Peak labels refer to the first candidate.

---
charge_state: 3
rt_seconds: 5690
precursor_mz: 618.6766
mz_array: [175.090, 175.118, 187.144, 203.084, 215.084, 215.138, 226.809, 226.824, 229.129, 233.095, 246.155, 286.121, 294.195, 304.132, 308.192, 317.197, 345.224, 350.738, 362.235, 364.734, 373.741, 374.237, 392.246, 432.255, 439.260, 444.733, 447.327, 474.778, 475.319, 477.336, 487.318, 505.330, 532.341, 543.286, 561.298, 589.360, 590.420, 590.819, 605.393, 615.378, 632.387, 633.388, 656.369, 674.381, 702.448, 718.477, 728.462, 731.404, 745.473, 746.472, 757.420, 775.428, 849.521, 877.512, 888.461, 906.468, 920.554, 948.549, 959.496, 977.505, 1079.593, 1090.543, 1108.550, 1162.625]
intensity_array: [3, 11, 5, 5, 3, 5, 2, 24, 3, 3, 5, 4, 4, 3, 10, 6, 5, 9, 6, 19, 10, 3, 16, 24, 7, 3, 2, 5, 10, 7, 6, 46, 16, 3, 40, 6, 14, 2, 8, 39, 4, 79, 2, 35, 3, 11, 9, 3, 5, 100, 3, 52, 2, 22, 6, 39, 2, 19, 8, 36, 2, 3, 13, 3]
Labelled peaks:
175.118	y1
246.155	y2
345.224	y3
432.255	y4
561.298	y5
674.381	y6
775.428	y7
906.468	y8
977.505	y9
1108.550	y10
362.235	b1
475.319	b2
532.341	b3
633.388	b4
746.472	b5
877.512	b6
948.549	b7
1079.593	b8
229.129	y2-17
543.286	y5-18
656.369	y6-18
757.420	y7-18
888.461	y8-18
444.733	y8-18^2+
959.496	y9-18
1090.543	y10-18
615.378	b4-18
728.462	b5-18
1162.625	b9-18
447.327	a2
605.393	a4
718.477	a5
849.521	a6
920.554	a7
175.090	internal MA-28
187.144	internal TL-28
203.084	internal MA
215.084	internal MT-18
215.138	internal TL
233.095	internal MT
286.121	internal AMT-18
304.132	internal AMT
Leading candidate: (tmtpro)-GLGTLMAMTLESVAR (confidence 0.99)
PTMs: a TMTpro tag on the N-terminus
Mass error: +0.2 ppm
Bonds covered: 14 of 14
Stretches of unproven order: none

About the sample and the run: Enzyme used for proteolysis: trypsin. The experiment used Orbitrap Fusion Lumos as its mass spectrometer.